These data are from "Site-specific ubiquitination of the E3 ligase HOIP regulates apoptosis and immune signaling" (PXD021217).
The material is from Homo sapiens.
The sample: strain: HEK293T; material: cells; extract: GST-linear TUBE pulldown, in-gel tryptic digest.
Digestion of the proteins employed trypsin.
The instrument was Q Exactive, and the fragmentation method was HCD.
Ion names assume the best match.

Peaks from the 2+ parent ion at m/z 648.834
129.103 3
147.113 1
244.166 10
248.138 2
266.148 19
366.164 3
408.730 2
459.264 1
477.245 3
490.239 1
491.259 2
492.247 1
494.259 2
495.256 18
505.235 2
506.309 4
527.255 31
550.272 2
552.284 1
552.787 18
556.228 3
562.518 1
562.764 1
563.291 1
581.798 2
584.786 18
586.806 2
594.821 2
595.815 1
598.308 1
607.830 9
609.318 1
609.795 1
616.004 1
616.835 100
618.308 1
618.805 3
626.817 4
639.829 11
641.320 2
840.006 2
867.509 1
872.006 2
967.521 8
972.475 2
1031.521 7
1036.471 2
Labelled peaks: no ion series assigned
Potential peptides: no reliable match
Precursor neutral mass: 1295.653 Da